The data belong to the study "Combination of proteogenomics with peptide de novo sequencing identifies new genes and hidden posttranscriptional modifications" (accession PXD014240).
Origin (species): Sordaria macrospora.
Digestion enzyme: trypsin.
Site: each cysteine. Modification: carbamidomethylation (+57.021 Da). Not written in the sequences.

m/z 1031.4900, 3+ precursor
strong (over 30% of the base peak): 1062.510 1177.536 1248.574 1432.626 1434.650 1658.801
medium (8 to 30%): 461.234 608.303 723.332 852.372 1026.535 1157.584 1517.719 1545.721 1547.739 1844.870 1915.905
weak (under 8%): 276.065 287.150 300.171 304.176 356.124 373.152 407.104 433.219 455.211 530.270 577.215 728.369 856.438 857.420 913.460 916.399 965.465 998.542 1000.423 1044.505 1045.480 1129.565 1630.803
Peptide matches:
- FREPPTQGLMCDILWADPLEDFGQEK, 99%
Precursor mass error: +2.0 ppm | Cleavages seen: 19 of 25 | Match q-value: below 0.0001 | Species: Sordaria macrospora | Observed mass: 3091.448 Da | Order not fixed by the main ion series: F1-R2, P5-T6, C11-D12, G23-K26
Explained peaks: 276.065: int. CD, 287.150: b2-NH3, 300.171: int. LW, 304.176: b2, 373.152: int. WAD, 407.104: int. MCD, 433.219: b3, 455.211: int. DPLE, 461.234: y4, 530.270: b4, 608.303: y5, 723.332: y6, 728.369: b6, 852.372: y7, 856.438: b7, 913.460: b8, 965.465: y8, 998.542: a9, 1026.535: b9, 1044.505: y9-H2O, 1045.480: y9-NH3, 1062.510: y9, 1157.584: b10, 1177.536: y10, 1248.574: y11, 1432.626: b12, 1434.650: y12, 1517.719: a13, 1545.721: b13, 1547.739: y13, 1630.803: a14, 1658.801: b14, 1844.870: b15, 1915.905: b16